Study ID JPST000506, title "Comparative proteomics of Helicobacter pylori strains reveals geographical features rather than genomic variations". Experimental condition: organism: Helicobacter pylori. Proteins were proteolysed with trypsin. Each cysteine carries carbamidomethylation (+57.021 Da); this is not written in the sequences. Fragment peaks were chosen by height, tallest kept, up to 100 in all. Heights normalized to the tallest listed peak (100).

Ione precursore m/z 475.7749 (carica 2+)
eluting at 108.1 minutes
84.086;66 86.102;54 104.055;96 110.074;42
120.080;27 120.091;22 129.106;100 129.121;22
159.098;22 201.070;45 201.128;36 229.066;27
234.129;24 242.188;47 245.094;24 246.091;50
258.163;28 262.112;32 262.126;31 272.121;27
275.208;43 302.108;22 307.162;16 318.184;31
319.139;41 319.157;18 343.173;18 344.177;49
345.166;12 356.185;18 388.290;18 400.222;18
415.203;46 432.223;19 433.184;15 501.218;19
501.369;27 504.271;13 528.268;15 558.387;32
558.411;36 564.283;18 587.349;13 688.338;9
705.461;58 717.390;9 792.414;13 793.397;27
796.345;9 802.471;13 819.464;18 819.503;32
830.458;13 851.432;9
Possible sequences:
1. MNFGILKK, 99%
Monoisotopic mass: 949.5419 Da | Precursor mass error: -7.0 ppm | Matched intensity: 30% | Bond coverage: 6 of 7 | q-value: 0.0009 | Order not fixed by the main ion series: none
Assigned peaks: 275.208 -> y2 | 388.290 -> y3 | 501.369 -> y4 | 558.387 -> y5 | 705.461 -> y6 | 819.503 -> y7 | 246.091 -> b2 | 802.471 -> y7-NH3 | 229.066 -> b2-NH3 | 319.139 -> NFG internal | 432.223 -> NFGI internal | 104.055 -> imm. M | 120.080 -> imm. F